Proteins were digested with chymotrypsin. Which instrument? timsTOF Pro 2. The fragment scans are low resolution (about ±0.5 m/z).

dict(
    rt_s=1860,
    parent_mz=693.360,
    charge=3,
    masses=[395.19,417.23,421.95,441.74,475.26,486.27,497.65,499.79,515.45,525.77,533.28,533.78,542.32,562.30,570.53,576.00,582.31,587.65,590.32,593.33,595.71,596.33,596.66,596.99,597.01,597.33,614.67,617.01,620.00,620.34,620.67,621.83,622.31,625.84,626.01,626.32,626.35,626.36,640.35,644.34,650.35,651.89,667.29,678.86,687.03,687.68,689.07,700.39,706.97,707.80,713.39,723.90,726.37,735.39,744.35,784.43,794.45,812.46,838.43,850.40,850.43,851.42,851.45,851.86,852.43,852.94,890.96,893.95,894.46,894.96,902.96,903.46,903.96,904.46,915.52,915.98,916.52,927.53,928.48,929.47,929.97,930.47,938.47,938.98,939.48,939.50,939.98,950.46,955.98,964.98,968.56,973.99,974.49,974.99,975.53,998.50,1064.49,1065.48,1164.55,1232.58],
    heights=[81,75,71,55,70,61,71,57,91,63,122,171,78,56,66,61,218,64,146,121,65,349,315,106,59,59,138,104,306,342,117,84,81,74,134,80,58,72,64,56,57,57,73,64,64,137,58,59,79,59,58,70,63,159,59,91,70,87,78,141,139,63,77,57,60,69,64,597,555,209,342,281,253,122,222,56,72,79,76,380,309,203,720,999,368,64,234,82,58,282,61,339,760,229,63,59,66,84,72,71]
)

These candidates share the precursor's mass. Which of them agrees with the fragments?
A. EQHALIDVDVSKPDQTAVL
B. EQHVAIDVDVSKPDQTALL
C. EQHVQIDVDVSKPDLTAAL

Result: C, EQHVQIDVDVSKPDLTAAL.

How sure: very high, 99%
Identified fragments:
m/z 395.19: b3
m/z 582.31: b10++
m/z 614.67: y12++
m/z 617.01: b11-H2O++
m/z 622.31: b5
m/z 626.01: b11++
m/z 687.68: precursor-H2O+++
m/z 700.39: y7
m/z 735.39: b6
m/z 850.40: b7
m/z 893.95: b16-H2O++
m/z 902.96: b16++
m/z 915.52: y9
m/z 929.47: b17-H2O++
m/z 938.98: b17++
m/z 964.98: b18-H2O++
m/z 974.49: b18++
m/z 1064.49: b9